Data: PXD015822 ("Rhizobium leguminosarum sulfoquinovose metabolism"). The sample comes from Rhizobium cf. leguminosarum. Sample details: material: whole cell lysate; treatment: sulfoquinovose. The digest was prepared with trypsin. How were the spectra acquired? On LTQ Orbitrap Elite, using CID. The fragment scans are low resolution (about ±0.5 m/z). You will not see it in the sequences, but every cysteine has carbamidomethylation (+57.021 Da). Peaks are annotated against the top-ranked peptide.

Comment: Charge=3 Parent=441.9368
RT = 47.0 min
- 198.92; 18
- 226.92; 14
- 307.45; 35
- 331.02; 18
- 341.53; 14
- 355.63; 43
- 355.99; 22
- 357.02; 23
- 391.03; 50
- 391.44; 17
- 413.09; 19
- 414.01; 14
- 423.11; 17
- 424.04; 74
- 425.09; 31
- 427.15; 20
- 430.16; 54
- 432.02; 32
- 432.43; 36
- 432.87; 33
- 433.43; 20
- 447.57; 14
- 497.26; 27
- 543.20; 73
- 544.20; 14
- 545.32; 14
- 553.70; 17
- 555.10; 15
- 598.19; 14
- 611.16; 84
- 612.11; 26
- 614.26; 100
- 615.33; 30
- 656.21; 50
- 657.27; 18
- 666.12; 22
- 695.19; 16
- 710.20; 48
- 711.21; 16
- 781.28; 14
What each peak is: 331.02: y3, 430.16: y4, 543.20: y5, 614.26: y6, 357.02: y7++, 598.19: y12++, 611.16: b7, 710.20: b8, 355.63: b8++, 781.28: b9, 391.03: b9++, 447.57: b10++, 497.26: b11++, 413.09: y4-NH3, 553.70: b12++ or y11-H2O++, 544.20: y5 iso1, 612.11: b7 iso1, 615.33: y6 iso1, 711.21: b8 iso1
Peptide: AGAKPDAVALVLAK
Confidence: very high
Formula: C60H106N16O17
Mass error: -2.7 ppm
Matched intensity: 56%
Protein match: 7-methyl-GTP pyrophosphatase (HLI17_05160, A0A7Y2R1K9)
Location: 44-57
Precursor neutral mass: 1322.789 Da
Stretches of unproven order: A1-G2, A3-A7, L12-K14